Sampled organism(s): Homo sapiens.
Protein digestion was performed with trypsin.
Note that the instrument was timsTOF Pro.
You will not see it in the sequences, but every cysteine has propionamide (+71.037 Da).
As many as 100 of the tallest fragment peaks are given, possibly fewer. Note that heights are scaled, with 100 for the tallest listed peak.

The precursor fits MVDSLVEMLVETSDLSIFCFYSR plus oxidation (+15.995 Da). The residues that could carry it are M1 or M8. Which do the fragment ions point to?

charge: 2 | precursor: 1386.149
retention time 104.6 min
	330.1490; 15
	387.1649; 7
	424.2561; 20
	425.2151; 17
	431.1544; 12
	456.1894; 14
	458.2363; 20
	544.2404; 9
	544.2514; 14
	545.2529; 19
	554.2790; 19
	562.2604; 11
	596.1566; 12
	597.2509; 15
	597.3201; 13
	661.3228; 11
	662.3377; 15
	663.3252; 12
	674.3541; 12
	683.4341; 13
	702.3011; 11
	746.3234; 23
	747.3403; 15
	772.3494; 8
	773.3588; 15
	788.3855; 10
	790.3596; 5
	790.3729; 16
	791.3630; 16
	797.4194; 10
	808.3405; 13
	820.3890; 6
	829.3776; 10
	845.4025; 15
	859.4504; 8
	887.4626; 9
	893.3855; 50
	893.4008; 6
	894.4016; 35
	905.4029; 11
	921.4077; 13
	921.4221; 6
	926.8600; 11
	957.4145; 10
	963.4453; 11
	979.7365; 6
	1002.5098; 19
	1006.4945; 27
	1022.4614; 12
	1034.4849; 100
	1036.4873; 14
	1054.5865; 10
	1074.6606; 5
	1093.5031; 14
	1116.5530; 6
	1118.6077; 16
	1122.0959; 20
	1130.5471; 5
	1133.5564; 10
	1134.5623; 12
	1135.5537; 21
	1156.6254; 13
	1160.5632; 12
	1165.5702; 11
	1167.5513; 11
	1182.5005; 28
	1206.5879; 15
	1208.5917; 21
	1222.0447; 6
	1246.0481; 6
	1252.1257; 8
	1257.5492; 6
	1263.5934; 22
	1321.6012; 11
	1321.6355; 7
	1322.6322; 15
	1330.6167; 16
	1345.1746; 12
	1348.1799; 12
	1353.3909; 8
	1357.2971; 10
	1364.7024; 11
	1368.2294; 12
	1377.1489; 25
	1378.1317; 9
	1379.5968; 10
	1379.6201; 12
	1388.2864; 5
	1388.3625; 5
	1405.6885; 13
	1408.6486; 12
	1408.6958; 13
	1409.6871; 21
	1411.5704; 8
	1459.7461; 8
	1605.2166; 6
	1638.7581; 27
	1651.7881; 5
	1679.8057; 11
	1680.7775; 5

The evidence from b5 at 562.2604, b6 at 661.3228 and b7 at 790.3596 fits M1 and not M8. The modified site is M1, giving M[Oxidation]VDSLVEMLVETSDLSIFCFYSR.

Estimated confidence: 99%
What each peak is: y3 at 425.22, y5 at 746.32, y6 at 893.40, y7 at 1006.49, y8 at 1093.50, y9 at 1206.59, y10 at 1321.64, y11 at 1408.65, y13 at 1638.76, b5 at 562.26, b6 at 661.32, b7 at 790.36, b8 at 921.41, b9 at 1034.48, b10 at 1133.56, y4-18 at 554.28, b4-18 at 431.15, b5-18 at 544.24, b6-64 at 597.32, b7-18 at 772.35, precursor-18^2 at 1377.15, b10 M+1 at 1134.56